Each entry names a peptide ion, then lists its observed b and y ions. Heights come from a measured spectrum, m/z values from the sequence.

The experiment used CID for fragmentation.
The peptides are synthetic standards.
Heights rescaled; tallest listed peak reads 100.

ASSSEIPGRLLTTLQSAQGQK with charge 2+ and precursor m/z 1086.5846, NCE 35
1597.9020 <100> [y15]
799.4547 <72> [y15(2+)]
855.9967 <72> [y16(2+)]
1554.8486 <66> [b15]
1426.7900 <59> [b14]
1111.6106 <55> [b11]
1840.9763 <48> [b18]
1013.5318 <45> [b20(2+)]
1061.5586 <45> [y10]
1712.9177 <45> [b17]
960.5109 <38> [y9]
618.3206 <31> [y6]
1212.6583 <31> [b12]
1313.7059 <31> [b13]
1641.8806 <28> [b16]
859.4632 <24> [y8]
998.5266 <24> [b10]
746.3792 <21> [y7]
1007.5500 <21> [y19(2+)]
729.3414 <17> [b8]
964.0340 <17> [y18(2+)]
531.2885 <14> [y5]
885.4424 <14> [b9]
920.5180 <14> [y17(2+)]
1051.0660 <14> [y20(2+)]
1174.6426 <14> [y11]
1287.7267 <14> [y12]
1500.8492 <14> [y14]
332.1928 <10> [y3]
460.2514 <10> [y4]
856.9625 <10> [b17(2+)]
949.5025 <10> [b19(2+)]
1897.9978 <10> [b19]
462.1831 <7> [b5]
575.2672 <7> [b6]
672.3199 <7> [b7]
1443.8278 <7> [y13]
1710.9861 <7> [y16]
777.9279 <3> [b15(2+)]

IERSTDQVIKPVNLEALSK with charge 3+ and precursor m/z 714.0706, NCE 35
970.5568 <100> [y9]
1042.5527 <53> [b9]
702.3417 <32> [b6]
929.4687 <30> [b8]
1098.6517 <14> [y10]
830.4003 <13> [b7]
549.8295 <12> [y10(2+)]
1170.6477 <9> [b10]
486.2671 <8> [b4]
897.4915 <8> [b16(2+)]
634.3539 <7> [b11(2+)]
774.4356 <7> [y7]
861.9729 <7> [b15(2+)]
418.2660 <6> [y4]
954.0334 <6> [b17(2+)]
465.2380 <5> [b8(2+)]
740.9095 <5> [b13(2+)]
234.1448 <4> [y2]
797.4516 <4> [b14(2+)]
873.5040 <4> [y8]
997.5495 <4> [b18(2+)]
1211.7358 <4> [y11]
415.7038 <3> [b7(2+)]
606.3715 <3> [y11(2+)]
660.3926 <3> [y6]
683.8881 <3> [b12(2+)]
871.4883 <3> [y16(2+)]
347.2289 <2> [y3]
399.2350 <2> [b3]
521.7800 <2> [b9(2+)]
547.3086 <2> [y5]
585.8275 <2> [b10(2+)]
719.9351 <2> [y13(2+)]
587.3148 <1> [b5]
655.9058 <1> [y12(2+)]
827.9724 <1> [y15(2+)]

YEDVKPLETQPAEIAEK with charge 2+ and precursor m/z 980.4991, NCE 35
1325.6947 <100> [y12]
776.9327 <25> [y14(2+)]
408.1401 <16> [b3]
757.4091 <15> [y7]
727.3985 <11> [y13(2+)]
507.2086 <8> [b4]
663.3510 <8> [y12(2+)]
834.4462 <8> [y15(2+)]
1203.5892 <7> [b10]
1115.5579 <6> [y10]
1453.7897 <6> [y13]
986.5153 <4> [y9]
1500.7217 <4> [b13]
460.2766 <3> [y4]
1228.6420 <3> [y11]
1613.8058 <3> [b14]
293.1132 <2> [b2]
347.1925 <2> [y3]
635.3035 <2> [b5]
845.4404 <2> [b7]
885.4677 <2> [y8]
1075.5306 <2> [b9]
1684.8429 <2> [b15]
1813.8854 <2> [b16]
589.3192 <1> [y5]
907.4464 <1> [b16(2+)]
1371.6791 <1> [b12]

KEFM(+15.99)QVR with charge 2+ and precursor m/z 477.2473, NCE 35
825.3923 <100> [y6]
696.3497 <75> [y5]
779.3756 <19> [b6]
402.2459 <16> [y3]
175.1190 <12> [y1]
549.2814 <12> [y4]
258.1448 <6> [b2]
274.1874 <6> [y2]
405.2133 <6> [b3]
413.1998 <6> [y6(2+)]
680.3073 <3> [b5]

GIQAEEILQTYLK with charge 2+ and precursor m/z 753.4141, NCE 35
652.3665 <100> [y5]
524.3079 <89> [y4]
854.4618 <87> [b8]
765.4505 <65> [y6]
668.3614 <55> [y11(2+)]
1007.5771 <53> [y8]
982.5204 <44> [b9]
741.3777 <41> [b7]
423.2602 <36> [y3]
878.5346 <36> [y7]
1083.5681 <31> [b10]
1359.7155 <25> [b12]
1136.6198 <21> [y9]
1207.6569 <21> [y10]
628.2937 <20> [b6]
724.9034 <19> [y12(2+)]
499.2511 <15> [b5]
260.1969 <13> [y2]
568.8135 <13> [y9(2+)]
299.1714 <11> [b3]
1246.6313 <10> [b11]
370.2085 <7> [b4]
1335.7155 <2> [y11]
604.3321 <1> [y10(2+)]

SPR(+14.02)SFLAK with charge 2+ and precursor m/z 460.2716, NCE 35
773.4304 <100> [b7]
702.3933 <52> [b6]
218.1499 <16> [y2]
147.1128 <13> [y1]
589.3093 <9> [b5]
442.2408 <5> [b4]
565.3344 <5> [y5]
416.7556 <4> [y7(2+)]
331.2340 <3> [y3]
387.2189 <3> [b7(2+)]
351.7003 <2> [b6(2+)]
355.2088 <2> [b3]
368.2292 <2> [y6(2+)]

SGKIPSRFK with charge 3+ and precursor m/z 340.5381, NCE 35
317.6872 <100> [y5(2+)]
374.2292 <74> [y6(2+)]
386.2398 <74> [b4]
466.7874 <51> [y8(2+)]
634.3671 <51> [y5]
438.2767 <47> [y7(2+)]
437.2507 <26> [b8(2+)]
273.1557 <17> [b3]
537.3143 <15> [y4]
145.0608 <13> [b2]
363.7165 <13> [b7(2+)]
147.1128 <11> [y1]
242.1499 <9> [b5(2+)]
294.1812 <8> [y2]
450.2823 <6> [y3]
225.6448 <4> [y3(2+)]
269.1608 <4> [y4(2+)]
285.6659 <4> [b6(2+)]
747.4512 <2> [y6]

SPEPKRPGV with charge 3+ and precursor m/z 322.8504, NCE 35
440.2560 <100> [y8(2+)]
314.1347 <31> [b3]
327.2083 <25> [y6(2+)]
185.0921 <10> [b2]
428.2616 <9> [y4]
556.3566 <9> [y5]
272.1605 <5> [y3]
391.7296 <4> [y7(2+)]
425.2325 <3> [b8(2+)]
653.4093 <3> [y6]
348.1954 <2> [b6(2+)]
278.6819 <1> [y5(2+)]

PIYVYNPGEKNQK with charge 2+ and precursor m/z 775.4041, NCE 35
670.3357 <100> [y11(2+)]
800.4261 <79> [y7]
1077.5323 <54> [y9]
914.4690 <46> [y8]
374.2074 <29> [b3]
750.3821 <28> [b6]
1176.6007 <25> [y10]
636.3392 <21> [b5]
473.2758 <20> [b4]
1339.6641 <16> [y11]
517.3093 <14> [y4]
702.3513 <13> [b12(2+)]
1033.4989 <11> [b9]
703.3734 <10> [y6]
646.3519 <8> [y5]
726.8777 <8> [y12(2+)]
389.2143 <7> [y3]
539.2698 <7> [y9(2+)]
1161.5939 <6> [b10]
588.8040 <5> [y10(2+)]
638.3220 <5> [b11(2+)]
1275.6368 <5> [b11]
1403.6954 <5> [b12]
904.4564 <2> [b8]
275.1714 <1> [y2]
400.7167 <1> [y7(2+)]
847.4349 <1> [b7]